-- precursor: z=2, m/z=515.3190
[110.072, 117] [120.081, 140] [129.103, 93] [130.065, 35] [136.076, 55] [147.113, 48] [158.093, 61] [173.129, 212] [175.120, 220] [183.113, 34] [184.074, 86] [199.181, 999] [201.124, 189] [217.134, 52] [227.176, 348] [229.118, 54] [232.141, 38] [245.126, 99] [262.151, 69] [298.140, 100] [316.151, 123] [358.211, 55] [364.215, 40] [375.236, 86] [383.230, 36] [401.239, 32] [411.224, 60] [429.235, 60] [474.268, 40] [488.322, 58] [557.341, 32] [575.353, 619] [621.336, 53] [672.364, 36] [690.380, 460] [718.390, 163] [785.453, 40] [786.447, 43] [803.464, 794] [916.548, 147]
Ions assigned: 158.093: y1-NH3; 173.129: internal-SL-CO; 175.120: y1; 183.113: internal-SL-H2O; 199.181: a2; 201.124: internal-SL; 227.176: b2; 229.118: internal-LD; 245.126: y2-NH3; 262.151: y2; 298.140: internal-LDS-H2O; 316.151: internal-LDS; 358.211: y3-NH3; 375.236: y3; 401.239: internal-SLLS; 429.235: internal-LLDS; 488.322: y4; 557.341: y5-H2O; 575.353: y5; 672.364: y6-H2O; 690.380: y6; 785.453: y7-H2O; 803.464: y7; 916.548: y8
Likeliest peptide: LLLDSLLSR, near certain
PTMs: none
Molecular formula: C46H84N12O14
Monoisotopic mass: 1028.6230 Da
Backbone bonds with an ion: 8 of 8
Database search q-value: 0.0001
Protein match: Ribosome biogenesis protein Urb1 (NCU16779, V5IMD8)
Precursor neutral mass: 1028.623 Da
Order taken from the database: none

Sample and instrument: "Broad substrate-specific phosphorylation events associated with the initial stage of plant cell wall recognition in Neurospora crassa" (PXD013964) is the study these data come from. Sample: Neurospora crassa. Enzymatic digestion was performed using trypsin. The instrument used was Q Exactive.